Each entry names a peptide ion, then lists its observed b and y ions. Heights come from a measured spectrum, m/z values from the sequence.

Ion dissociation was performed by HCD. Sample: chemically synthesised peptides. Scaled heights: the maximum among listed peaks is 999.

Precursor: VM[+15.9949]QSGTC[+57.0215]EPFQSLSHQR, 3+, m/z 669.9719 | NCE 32
pk 175.119 187 y1
pk 247.111 594 b2
pk 264.138 41 y4 2+
pk 303.178 198 y2
pk 364.196 36 y6 2+
pk 375.170 158 b3
pk 428.225 72 y7 2+
pk 440.236 181 y3
pk 462.202 36 b4
pk 501.759 25 y8 2+
pk 527.268 486 y4
pk 550.286 590 y9 2+
pk 614.807 30 y10 2+
pk 640.353 244 y5
pk 694.822 173 y11 2+
pk 727.385 858 y6
pk 745.346 43 y12 2+
pk 773.857 252 y13 2+
pk 817.373 518 y14 2+
pk 855.443 539 y7
pk 881.402 331 y15 2+
pk 909.344 121 b8
pk 1002.512 182 y8
pk 1099.564 999 y9
pk 1228.607 117 y10
pk 1388.638 28 y11

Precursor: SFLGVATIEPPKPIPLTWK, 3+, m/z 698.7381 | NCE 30
pk 147.113 160 y1
pk 235.108 999 b2
pk 333.192 218 y2
pk 348.192 168 b3
pk 405.213 193 b4
pk 434.240 132 y3
pk 504.282 72 b5
pk 588.861 651 y10 2+
pk 644.377 372 y5
pk 653.382 110 y11 2+
pk 709.924 50 y12 2+
pk 760.448 348 y13 2+
pk 795.966 845 y14 2+
pk 845.501 174 y15 2+
pk 854.513 160 y7
pk 874.011 973 y16 2+
pk 930.553 487 y17 2+
pk 1079.661 86 y9
pk 1176.714 615 y10
pk 1305.757 129 y11
pk 1418.841 38 y12

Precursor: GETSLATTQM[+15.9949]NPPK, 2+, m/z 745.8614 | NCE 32
pk 147.113 398 y1
pk 187.071 356 b2
pk 244.166 243 y2
pk 288.119 255 b3
pk 341.218 888 y3
pk 375.151 91 b4
pk 455.261 157 y4
pk 466.729 63 y8 2+
pk 602.297 150 y5
pk 602.306 150 y11 2+
pk 730.355 166 y6
pk 831.403 335 y7
pk 932.451 999 y8
pk 1003.488 695 y9
pk 1116.572 181 y10
pk 1203.604 90 y11
pk 1344.610 114 b13

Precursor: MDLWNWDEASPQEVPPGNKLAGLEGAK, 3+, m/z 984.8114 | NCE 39
pk 147.113 150 y1
pk 218.150 55 y2
pk 247.075 738 b2
pk 275.171 207 y3
pk 360.159 364 b3
pk 404.214 105 y4
pk 517.298 31 y5
pk 529.304 34 y11 2+
pk 546.238 91 b4
pk 574.320 181 y6
pk 577.830 220 y12 2+
pk 626.356 454 y13 2+
pk 645.357 294 y7
pk 660.281 59 b5
pk 758.441 205 y8
pk 846.360 33 b6
pk 852.968 28 y17 2+
pk 886.536 69 y9
pk 1000.579 42 y10
pk 1057.600 126 y11
pk 1154.653 272 y12
pk 1251.706 999 y13
pk 1350.774 55 y14
pk 1479.817 29 y15
pk 1704.928 34 y17